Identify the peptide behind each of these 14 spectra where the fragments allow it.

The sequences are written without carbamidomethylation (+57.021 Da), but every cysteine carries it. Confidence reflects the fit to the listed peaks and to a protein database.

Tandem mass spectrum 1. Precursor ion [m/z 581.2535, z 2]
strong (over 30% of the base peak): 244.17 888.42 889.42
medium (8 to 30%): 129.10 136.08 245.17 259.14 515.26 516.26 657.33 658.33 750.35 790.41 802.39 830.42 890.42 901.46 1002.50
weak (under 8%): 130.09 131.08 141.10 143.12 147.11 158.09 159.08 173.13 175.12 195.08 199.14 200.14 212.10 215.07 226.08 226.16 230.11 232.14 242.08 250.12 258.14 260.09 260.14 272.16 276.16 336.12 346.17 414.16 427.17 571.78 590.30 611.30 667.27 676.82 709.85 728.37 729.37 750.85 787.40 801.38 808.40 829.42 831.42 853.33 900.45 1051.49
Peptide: KN[Deamidated]SNY[Phospho]AEVR, 60%; else KN[Deamidated]S[Phospho]NYAEVR, 35%
Same sequence; the site is what is uncertain.
Neutral mass: 1160.492 Da
Explained peaks, assuming the first:
b2: 244.17
b7: 888.42
y7-NH3: 901.46
y1-NH3: 158.09
y1: 175.12
b4-H2O: 427.17
y7-H2O: 900.45
b2-H2O: 226.08

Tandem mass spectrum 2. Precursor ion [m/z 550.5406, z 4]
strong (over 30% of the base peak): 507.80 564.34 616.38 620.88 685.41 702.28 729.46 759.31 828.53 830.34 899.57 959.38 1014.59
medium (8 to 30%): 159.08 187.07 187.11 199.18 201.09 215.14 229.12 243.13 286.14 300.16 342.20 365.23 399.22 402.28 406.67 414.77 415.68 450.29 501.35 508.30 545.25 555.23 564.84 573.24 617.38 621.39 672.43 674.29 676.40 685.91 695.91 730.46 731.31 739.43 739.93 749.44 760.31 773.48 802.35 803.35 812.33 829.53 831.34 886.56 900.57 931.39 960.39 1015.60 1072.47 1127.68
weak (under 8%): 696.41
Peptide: LEAESIEKN[Deamidated]LLFAALQT[Phospho]VK picked at isotope +1, 85%
Chemical formula: C96H161N22O34P | Monoisotopic mass: 2197.1283 Da | Neutral mass: 2198.133 Da (M+1 peak)
Explained peaks:
y13-H3PO4++: 729.46
b10++: 564.84
b9++: 508.30
y6: 739.43
b11++: 621.39
y2-NH3 or y4-H3PO4++: 229.12
a2: 215.14
b16++: 886.56
b12-H2O++: 685.91
y18+++: 695.91
a3: 286.14
y4: 555.23
b2: 243.13

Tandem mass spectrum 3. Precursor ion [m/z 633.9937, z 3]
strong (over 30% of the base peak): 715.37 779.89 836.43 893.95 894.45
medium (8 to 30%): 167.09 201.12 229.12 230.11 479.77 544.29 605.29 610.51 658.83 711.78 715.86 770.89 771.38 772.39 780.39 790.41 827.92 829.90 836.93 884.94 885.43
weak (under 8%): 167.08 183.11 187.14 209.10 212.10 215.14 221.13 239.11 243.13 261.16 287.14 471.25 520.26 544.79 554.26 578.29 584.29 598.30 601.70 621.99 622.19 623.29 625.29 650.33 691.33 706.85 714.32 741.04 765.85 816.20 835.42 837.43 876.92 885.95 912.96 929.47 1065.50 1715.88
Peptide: KTQLLNIM[Oxidation]IT[Phospho]YSIHK picked at isotope +1, 45%; else KTQLLN[Deamidated]IM[Oxidation]ITY[Phospho]SIHK, 35%
Neutral mass: 1898.959 Da (M+1 peak)
Explained peaks, assuming the first:
y14-H3PO4++: 836.93
y12++: 771.38
b8++: 479.77
b14-H3PO4++: 827.92
b2-H2O: 212.10
y13++: 835.42
y8++: 544.79
b10-H3PO4++: 578.29
b5: 584.29

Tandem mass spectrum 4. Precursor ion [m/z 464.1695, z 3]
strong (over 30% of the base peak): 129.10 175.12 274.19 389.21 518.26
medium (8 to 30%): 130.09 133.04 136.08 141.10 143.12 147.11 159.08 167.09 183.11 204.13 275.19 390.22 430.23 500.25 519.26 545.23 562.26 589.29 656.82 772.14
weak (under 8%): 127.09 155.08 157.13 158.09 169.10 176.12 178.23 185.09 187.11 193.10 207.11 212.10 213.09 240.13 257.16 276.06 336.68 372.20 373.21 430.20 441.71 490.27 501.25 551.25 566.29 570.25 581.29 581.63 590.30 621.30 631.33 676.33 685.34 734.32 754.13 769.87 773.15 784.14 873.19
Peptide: YFDS[Phospho]LS[Phospho]ENQK, 95%
Chemical formula: C54H81N13O26P2 | Monoisotopic mass: 1389.4891 Da | Precursor mass error: -1.7 ppm | Neutral mass: 1389.487 Da
Explained peaks:
y3: 389.21
y4: 518.26
y1-H2O: 129.10
imm(Y): 136.08
y4-H2O: 500.25
y4 M+1: 519.26
y1: 147.11
y3 M+1: 390.22
y5: 685.34
y3-NH3: 372.20
b6: 873.19
y2-H2O: 257.16

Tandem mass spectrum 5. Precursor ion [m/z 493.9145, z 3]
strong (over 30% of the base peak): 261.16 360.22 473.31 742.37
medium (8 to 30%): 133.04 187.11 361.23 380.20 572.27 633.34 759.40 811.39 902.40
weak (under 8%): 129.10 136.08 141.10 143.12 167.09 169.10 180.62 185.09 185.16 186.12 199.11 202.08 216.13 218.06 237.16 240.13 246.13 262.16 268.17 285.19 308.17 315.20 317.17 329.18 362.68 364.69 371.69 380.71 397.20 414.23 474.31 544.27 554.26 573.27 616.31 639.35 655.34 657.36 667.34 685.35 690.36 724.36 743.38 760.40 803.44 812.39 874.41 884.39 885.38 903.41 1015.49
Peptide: VSKSAVLGGY[Phospho]QYK, 55%; else VSKSAVLGGYQY[Phospho]K, 40%
Same sequence; the site is what is uncertain.
Neutral mass: 1478.722 Da
Explained peaks, assuming the first:
b5: 473.31
b8: 742.37
b6: 572.27
b2: 187.11
b6-H2O: 554.26
b7: 685.35
b8 M+1: 743.38
b3: 315.20
b8-H2O: 724.36
b5++: 237.16
b5 M+1: 474.31
y1-H2O: 129.10
b2-H2O: 169.10
b6 M+1: 573.27
imm(Y): 136.08
b8++: 371.69

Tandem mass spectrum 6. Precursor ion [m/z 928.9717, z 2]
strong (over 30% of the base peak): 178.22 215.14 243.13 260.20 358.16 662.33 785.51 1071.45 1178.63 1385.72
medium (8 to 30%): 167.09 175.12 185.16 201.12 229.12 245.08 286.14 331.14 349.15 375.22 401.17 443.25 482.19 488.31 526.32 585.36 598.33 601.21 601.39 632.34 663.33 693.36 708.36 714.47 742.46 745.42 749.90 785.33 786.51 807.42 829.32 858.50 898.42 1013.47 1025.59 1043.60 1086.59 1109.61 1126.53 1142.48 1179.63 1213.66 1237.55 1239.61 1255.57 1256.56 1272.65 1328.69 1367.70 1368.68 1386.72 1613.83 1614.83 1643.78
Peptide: LFIKN[Deamidated]DDDT[Phospho]ILLSIR, 99%
Chemical formula: C80H134N19O29P | Monoisotopic mass: 1855.9332 Da | Precursor mass error: -2.4 ppm | Neutral mass: 1855.929 Da
Explained peaks:
y3-NH3: 358.16
y12-H3PO4: 1385.72
b13++: 785.51
b2-H2O: 243.13
y3: 375.22
y4: 488.31
y12-H3PO4 M+1: 1386.72
y10-H3PO4: 1142.48
y5: 601.39
b9-NH3: 1126.53
y12++: 742.46
y12-H3PO4++ or b12-H3PO4++: 693.36
y1: 175.12
y13-H3PO4++: 749.90
b7-H2O: 829.32
b10-NH3: 1239.61
y6: 714.47

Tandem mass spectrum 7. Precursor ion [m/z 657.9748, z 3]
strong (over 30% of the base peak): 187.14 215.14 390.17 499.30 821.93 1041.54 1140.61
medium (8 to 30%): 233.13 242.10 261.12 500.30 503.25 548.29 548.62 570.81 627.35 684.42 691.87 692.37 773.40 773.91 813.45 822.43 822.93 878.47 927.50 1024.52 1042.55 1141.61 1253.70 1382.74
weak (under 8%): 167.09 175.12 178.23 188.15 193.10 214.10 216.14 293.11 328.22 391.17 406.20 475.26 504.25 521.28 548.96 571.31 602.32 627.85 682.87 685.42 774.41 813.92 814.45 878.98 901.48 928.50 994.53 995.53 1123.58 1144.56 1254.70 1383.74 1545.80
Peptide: KSNIFQ[Deamidated]ILTIS[Phospho]NAAY[Phospho]K, 45%; else KSN[Deamidated]IFQILTIS[Phospho]NAAY[Phospho]K, 20%; else KSNIFQILT[Phospho]ISN[Deamidated]AAY[Phospho]K, 10%; else KSNIFQILT[Phospho]IS[Phospho]N[Deamidated]AAYK, 10%
Same sequence; the site is what is uncertain.
Neutral mass: 1970.903 Da
Explained peaks, assuming the first:
y13++: 821.93
y2: 390.17
y9: 1140.61
y11++: 691.87
y10: 1253.70
b8-H2O: 927.50
y9 M+1: 1141.61
y11: 1382.74
y10++: 627.35
y9++: 570.81
y6: 813.45
y10 M+1: 1254.70
y14++: 878.98
y9-NH3: 1123.58
b8-H2O M+1: 928.50
y11 M+1: 1383.74
y2 M+1: 391.17
y11-H2O++: 682.87

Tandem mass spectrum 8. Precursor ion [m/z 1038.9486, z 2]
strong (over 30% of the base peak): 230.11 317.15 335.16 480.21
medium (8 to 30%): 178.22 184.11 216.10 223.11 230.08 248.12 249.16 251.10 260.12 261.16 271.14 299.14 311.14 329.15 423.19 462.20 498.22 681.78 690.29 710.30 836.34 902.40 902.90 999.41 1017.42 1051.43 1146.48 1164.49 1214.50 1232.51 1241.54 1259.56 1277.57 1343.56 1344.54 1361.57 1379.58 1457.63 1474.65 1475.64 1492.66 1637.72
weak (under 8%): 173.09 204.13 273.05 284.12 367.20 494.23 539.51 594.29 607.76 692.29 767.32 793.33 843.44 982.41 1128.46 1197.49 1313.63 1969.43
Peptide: unidentified
Neutral mass: 2075.883 Da

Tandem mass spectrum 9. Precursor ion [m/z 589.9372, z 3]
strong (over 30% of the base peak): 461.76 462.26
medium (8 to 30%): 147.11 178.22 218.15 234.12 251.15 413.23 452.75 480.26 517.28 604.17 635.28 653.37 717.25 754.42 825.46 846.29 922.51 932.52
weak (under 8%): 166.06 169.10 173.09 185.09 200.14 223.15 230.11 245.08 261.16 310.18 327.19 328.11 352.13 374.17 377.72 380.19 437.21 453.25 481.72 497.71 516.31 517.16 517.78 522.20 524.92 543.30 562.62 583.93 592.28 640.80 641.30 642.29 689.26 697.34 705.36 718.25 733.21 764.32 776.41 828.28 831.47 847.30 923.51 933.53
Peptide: no confident match
Neutral mass: 1766.790 Da

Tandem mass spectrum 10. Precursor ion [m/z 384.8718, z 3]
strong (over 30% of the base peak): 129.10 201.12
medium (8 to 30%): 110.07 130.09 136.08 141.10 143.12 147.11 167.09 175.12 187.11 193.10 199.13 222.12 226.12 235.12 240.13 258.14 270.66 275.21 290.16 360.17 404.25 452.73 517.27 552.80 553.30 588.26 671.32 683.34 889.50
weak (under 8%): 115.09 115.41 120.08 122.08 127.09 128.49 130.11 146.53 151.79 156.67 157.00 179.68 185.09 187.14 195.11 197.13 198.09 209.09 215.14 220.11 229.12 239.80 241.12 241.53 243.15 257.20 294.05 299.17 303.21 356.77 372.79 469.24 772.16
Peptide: not identified
Neutral mass: 1151.594 Da

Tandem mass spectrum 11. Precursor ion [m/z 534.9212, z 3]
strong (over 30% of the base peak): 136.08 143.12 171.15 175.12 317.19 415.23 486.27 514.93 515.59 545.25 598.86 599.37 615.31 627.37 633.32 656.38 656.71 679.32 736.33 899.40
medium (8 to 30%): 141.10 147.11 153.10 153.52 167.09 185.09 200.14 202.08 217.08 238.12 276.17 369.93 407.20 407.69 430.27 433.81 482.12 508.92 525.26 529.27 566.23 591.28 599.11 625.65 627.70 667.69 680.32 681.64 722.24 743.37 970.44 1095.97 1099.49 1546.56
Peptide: none found
Neutral mass: 1601.742 Da

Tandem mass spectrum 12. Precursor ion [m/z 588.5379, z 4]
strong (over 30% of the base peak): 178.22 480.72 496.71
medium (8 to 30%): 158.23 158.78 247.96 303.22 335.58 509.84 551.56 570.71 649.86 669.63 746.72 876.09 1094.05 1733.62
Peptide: unknown
Neutral mass: 2350.122 Da

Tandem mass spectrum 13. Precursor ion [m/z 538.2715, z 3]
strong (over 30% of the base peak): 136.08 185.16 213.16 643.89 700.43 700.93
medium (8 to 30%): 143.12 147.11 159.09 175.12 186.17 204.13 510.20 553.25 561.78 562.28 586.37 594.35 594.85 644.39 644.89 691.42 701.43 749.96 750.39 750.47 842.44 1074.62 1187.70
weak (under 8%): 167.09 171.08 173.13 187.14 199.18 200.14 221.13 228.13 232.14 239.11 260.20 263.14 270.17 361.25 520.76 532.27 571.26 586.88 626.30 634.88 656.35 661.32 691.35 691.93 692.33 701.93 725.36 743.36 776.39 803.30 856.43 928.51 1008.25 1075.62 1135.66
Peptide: LNVM[Oxidation]NILES[Phospho]NKIK picked at isotope +1, 65%; else LNVM[Oxidation]N[Deamidated]ILES[Phospho]NKIK, 15%; else LN[Deamidated]VM[Oxidation]NILES[Phospho]NKIK, 10%
Neutral mass: 1611.793 Da (M+1 peak)
Explained peaks, assuming the first:
y6-H3PO4: 700.43
y12-H3PO4++: 700.93
y12++: 749.96
y10-H3PO4++: 594.35
y1: 147.11
y10-H3PO4: 1187.70
y2: 260.20
a2: 200.14
y9-H3PO4++: 520.76
b2: 228.13

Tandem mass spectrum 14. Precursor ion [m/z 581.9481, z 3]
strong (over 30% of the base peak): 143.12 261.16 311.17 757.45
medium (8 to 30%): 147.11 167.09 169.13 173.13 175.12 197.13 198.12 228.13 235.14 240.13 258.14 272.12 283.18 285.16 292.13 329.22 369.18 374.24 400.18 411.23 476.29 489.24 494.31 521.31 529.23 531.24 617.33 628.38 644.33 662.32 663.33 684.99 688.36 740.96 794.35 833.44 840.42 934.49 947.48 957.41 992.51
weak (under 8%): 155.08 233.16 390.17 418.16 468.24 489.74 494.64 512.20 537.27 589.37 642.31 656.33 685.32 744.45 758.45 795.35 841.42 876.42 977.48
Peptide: GGIGN[Deamidated]IN[Deamidated]FTLVS[Phospho]DINK, 60%; else GGIGNIN[Deamidated]FTLVS[Phospho]DINK picked at isotope +1, 20%; else GGIGN[Deamidated]INFTLVS[Phospho]DINK picked at isotope +1, 15%
A deamidated peptide is hard to tell from a heavier isotope of the unmodified one.
Neutral mass: 1742.822 Da
Explained peaks, assuming the first:
b4++: 143.12
b8-H2O: 757.45
y2: 261.16
y4: 489.24
y3: 374.24
b7 or b12++: 628.38
b3: 228.13
b4: 285.16
y1: 147.11
b5: 400.18
y5: 656.33
b8-H2O M+1: 758.45
b9: 876.42

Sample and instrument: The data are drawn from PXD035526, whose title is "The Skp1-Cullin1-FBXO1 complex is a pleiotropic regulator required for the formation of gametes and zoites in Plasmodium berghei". Sample source (organism): Plasmodium berghei anka. The fragment scans are low resolution (about ±0.5 m/z).